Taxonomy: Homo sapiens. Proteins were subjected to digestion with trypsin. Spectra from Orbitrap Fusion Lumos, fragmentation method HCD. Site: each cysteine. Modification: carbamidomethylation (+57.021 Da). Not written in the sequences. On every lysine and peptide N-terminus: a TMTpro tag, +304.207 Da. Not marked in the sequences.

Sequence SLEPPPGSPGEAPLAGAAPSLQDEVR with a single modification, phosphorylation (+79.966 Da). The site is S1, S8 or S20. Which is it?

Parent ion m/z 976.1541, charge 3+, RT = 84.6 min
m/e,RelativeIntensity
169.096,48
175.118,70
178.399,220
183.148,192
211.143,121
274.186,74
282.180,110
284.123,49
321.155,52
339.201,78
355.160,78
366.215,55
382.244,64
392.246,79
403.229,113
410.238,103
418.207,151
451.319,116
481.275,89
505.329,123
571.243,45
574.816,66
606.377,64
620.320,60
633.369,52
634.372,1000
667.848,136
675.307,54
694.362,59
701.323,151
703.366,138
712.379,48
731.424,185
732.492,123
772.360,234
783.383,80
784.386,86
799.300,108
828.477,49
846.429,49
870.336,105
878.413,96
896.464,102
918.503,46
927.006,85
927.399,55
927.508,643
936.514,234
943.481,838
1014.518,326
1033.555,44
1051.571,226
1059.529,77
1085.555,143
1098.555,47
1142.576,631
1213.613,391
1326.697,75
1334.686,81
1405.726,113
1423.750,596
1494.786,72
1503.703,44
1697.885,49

What is seen for b2 at 505.329, b3 at 634.372 and b4 at 731.424 fits S8 and does not fit S1. The modification must be on S8, not on S20, to fit y9 at 1014.518, y11 at 1142.576 and y12 at 1213.613. The site is S8, that is, SLEPPPGS[+79.9663]PGEAPLAGAAPSLQDEVR.

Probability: 0.99
Identified fragments: y1 (175.118) | y2 (274.186) | y3 (403.229) | y7 (846.429) | y8 (943.481) | y9 (1014.518) | y10 (1085.555) | y11 (1142.576) | y12 (1213.613) | y13 (1326.697) | y14 (1423.750) | y14++ (712.379) | y15 (1494.786) | b1 (392.246) | b2 (505.329) | b3 (634.372) | b4 (731.424) | b5 (828.477) | b12 (1503.703) | y14-H2O++ (703.366) | b8-H3PO4 (1051.571) | b11-H3PO4 (1334.686) | b12-H3PO4 (1405.726) | a3 (606.377) | int. AP (169.096) | int. PL-CO (183.148) | int. PL (211.143) | int. APL (282.180) | int. PGE (284.123) | int. PLAG (339.201) | int. PGEA (355.160) | int. PLAGA (410.238) | int. PLAGAA (481.275)